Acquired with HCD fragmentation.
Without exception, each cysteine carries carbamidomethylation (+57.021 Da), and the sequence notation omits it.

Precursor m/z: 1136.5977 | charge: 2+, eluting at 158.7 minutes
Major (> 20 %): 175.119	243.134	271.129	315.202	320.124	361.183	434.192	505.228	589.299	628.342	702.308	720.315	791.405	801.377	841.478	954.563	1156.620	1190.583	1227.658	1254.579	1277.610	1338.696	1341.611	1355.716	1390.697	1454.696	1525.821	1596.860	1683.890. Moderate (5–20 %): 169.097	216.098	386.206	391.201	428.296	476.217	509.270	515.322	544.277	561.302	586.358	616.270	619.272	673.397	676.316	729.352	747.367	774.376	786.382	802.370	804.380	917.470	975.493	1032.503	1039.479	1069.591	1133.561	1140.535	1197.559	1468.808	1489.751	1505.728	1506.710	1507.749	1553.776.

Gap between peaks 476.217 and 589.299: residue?
Peak-to-peak difference 113.082; matches leucine or isoleucine (L/I), residue mass 113.084.

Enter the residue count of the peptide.
24 residues in total.

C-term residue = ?
K, that is, lysine.

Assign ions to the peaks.
315.202 is y3 +PAK; 515.322 is y5 +SL; 586.358 is y6 +A; 841.478 is y9 +PAS; 954.563 is y10 +L; 1069.591 is y11 +D; 1156.620 is y12 +S; 1227.658 is y13 +A; 1355.716 is y14 +Q; 1468.808 is y15 +L; 1525.821 is y16 +G; 1596.860 is y17 +A; 1683.890 is y18 +S; 320.124 is b3 +FGD; 476.217 is b5 +VG; 589.299 is b6 +L; 747.367 is b8 +SA; 917.470 is b10 +GL; 1338.696 is y14-NH3; 729.352 is b8-H2O; 786.382 is b9-H2O; 561.302 is a6; 169.097 is int. PA; 216.098 is int. SAG

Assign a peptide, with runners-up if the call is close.
FGDVGLSAGLQASDLPASASLPAK (confidence 99%)